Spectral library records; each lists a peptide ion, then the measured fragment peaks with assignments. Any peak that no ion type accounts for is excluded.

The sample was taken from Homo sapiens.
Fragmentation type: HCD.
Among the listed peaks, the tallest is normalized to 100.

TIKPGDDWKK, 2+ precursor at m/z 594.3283
129.103;100.00 <y1-H2O>|130.087;9.18 <y1-NH3>|147.114;11.87 <y1>|187.145;42.33 <a2>|270.111;5.85 <int(PGD)>|298.155;7.70 <b6-NH3^2>
315.182;3.47 <int(WK)>|385.137;17.68 <int(PGDD)>|461.289;18.25 <y3>|478.258;6.46 <y8-H2O^2>|487.262;15.53 <y8^2>|571.220;9.97 <int(PGDDW)>
576.318;8.42 <y4>|699.311;26.68 <int(PGDDWK)>|748.365;7.65 <y6>|827.409;16.48 <y7-H2O>|845.420;77.59 <y7>|973.514;14.48 <y8>
Estimated confidence: 99%

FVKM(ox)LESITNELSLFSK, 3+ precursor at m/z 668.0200
120.082;29.93 <Imm-F>|129.103;31.71 <y1-H2O>|147.114;26.28 <y1>|173.130;44.24 <int(SI-CO)>|201.124;22.72 <int(SI)>|216.099;30.19 <int(TN)>
216.135;10.50 <y2-H2O>|226.083;16.51 <int(NE-H2O)>|234.147;70.73 <y2>|244.095;8.76 <int(NE)>|381.215;62.91 <y3>|494.299;26.76 <y4>
581.333;100.00 <y5>|694.418;86.35 <y6>|823.446;38.46 <y7>|937.500;51.78 <y8>|1021.530;28.21 <y9-NH3>|1038.550;45.48 <y9>
Estimated confidence: 90%

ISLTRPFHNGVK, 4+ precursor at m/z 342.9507
110.072;35.16 <Imm-H>|120.082;9.27 <Imm-F>|129.103;33.20 <y1-H2O>|130.087;26.51 <y1-NH3>|147.114;21.08 <y1>|173.130;100.00 <a2>
201.125;12.32 <b2>|229.157;26.29 <y2-NH3>|246.181;6.72 <y2>|258.158;10.14 <int(TR)>|303.203;7.08 <y3>|417.248;11.16 <y4>
519.288;9.58 <y9-H2O^2>|519.782;14.99 <y9-NH3^2>|528.295;59.33 <y9^2>|584.837;5.16 <y10^2>|798.430;16.85 <y7>
Estimated confidence: 99%

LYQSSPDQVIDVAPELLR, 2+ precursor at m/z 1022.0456
101.071;46.92 <Imm-Q>|136.076;66.80 <Imm-Y>|169.097;15.16 <int(AP)>|175.119;29.41 <y1>|198.087;17.68 <int(QS-H2O)>|199.181;26.70 <int(LL-CO)>
213.087;20.37 <int(PD)>|216.097;21.30 <int(QS)>|227.175;18.34 <int(LL)>|244.093;15.56 <int(DQ)>|249.159;51.93 <a2>|277.154;29.80 <b2>
286.140;13.07 <int(DVA)>|292.129;24.77 <int(YQ)>|341.145;39.19 <int(PDQ)>|401.289;15.54 <y3>|405.217;16.80 <b3>|440.215;22.20 <int(PDQV)>
610.353;13.02 <y5-NH3>|627.383;55.35 <y5>|698.420;61.27 <y6>|797.488;67.48 <y7>|912.517;56.58 <y8>|1025.598;71.15 <y9>
1124.683;25.79 <y10>|1252.725;28.31 <y11>|1464.806;100.00 <y13>
Estimated confidence: 99%

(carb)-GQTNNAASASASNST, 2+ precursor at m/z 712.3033
186.087;30.10 <int(NA)>|189.087;26.90 <y2-H2O>|202.082;26.44 <int(SN)>|207.097;27.83 <y2>|229.092;43.14 <b2>|289.114;10.10 <int(SNS)>
303.129;11.08 <y3-H2O>|312.130;12.48 <b3-H2O>|330.140;27.64 <b3>|360.150;9.69 <int(SASN)>|390.161;14.12 <y4-H2O>|391.144;13.26 <y4-NH3>
408.171;8.39 <y4>|426.171;10.62 <b4-H2O>|462.181;8.63 <y5-NH3>|541.194;10.42 <b5-NH3>|549.213;12.42 <y6-NH3>|558.226;24.61 <b5>
566.241;9.00 <y6>|612.235;31.96 <b6-NH3>|629.262;100.00 <b6>|683.274;18.04 <b7-NH3>|700.298;20.83 <b7>|706.297;8.50 <y8-H2O>
707.277;8.39 <y8-NH3>|724.306;8.76 <y8>|840.354;8.58 <b9-H2O>
Estimated confidence: 99%